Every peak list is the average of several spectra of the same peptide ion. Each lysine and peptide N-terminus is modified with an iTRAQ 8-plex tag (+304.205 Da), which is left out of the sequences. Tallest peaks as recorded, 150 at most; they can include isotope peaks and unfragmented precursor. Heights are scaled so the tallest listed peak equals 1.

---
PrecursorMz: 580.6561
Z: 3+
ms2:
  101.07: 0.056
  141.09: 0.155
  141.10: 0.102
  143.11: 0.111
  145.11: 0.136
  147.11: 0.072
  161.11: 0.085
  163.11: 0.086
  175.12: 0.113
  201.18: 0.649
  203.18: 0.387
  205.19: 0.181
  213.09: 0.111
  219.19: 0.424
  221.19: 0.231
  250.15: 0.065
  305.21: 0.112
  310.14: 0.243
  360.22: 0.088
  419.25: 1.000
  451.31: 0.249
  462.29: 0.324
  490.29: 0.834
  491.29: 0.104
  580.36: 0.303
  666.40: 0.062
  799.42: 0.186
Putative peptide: NAPPDFQNTK (99%)
PTMs: only the fixed ones; Cleavages seen: 5 of 9; Protein's organism: Arabidopsis thaliana; Residues whose order the peaks leave open: P3-D5, F6-Q7, N8-T9
Peaks accounted for: 419.25 is b1, 490.29 is b2, 462.29 is a2, 451.31 is y1, 310.14 is int. PPD, 799.42 is b5, 305.21 is cleaved tag, 213.09 is int. PD, 491.29 is b2 13C, 666.40 is y3, 101.07 is Q immonium

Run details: Species sampled: Arabidopsis thaliana. Fragmentation technique: HCD.